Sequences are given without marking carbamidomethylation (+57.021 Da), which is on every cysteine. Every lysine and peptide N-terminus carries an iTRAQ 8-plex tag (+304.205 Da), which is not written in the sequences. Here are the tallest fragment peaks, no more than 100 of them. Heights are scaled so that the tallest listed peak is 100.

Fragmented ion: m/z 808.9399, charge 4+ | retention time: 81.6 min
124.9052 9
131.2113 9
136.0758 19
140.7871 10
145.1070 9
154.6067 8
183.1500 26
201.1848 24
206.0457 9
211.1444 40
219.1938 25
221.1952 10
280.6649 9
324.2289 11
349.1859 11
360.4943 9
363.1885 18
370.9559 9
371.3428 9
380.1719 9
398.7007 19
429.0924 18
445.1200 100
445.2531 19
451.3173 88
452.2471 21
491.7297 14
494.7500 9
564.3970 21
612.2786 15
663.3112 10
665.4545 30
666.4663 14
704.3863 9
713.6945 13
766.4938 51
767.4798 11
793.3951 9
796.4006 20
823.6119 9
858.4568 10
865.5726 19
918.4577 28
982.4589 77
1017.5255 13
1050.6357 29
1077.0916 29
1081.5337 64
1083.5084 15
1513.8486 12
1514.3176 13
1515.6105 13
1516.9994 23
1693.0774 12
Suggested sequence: M(+15.99)CLAADVPLIESGTAGYLGQVTTIK
Conf.: 90%
Mods: oxidation on M1
Elemental formula: C128[13C]14H238N34[15N]2O44S2
Error: -1.2 ppm
Matched intensity: 51%
Order not fixed by the main ion series: L3-A4, A5-D6, P8-L18, G19-Q20
Fragment ions: 136.0758 -> imm. Y; 183.1500 -> int(PL-CO); 211.1444 -> int(PL); 324.2289 -> y3-H2O++; 451.3173 -> y1; 452.2471 -> b1; 564.3970 -> y2; 612.2786 -> b2; 665.4545 -> y3; 666.4663 -> y3 M+1; 766.4938 -> y4; 796.4006 -> b4; 865.5726 -> y5; 918.4577 -> b6-CH4SO; 982.4589 -> b6; 1017.5255 -> b7-CH4SO; 1050.6357 -> y7; 1081.5337 -> b7

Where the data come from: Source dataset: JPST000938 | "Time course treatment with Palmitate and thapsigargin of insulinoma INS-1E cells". The analysed material came from Rattus rattus. Conditions of this sample: material: INS-1E insulinoma cells; strain: INS-1E. Digestion protease: trypsin. For these measurements the instrument was LTQ Orbitrap Velos and fragmentation was done by HCD.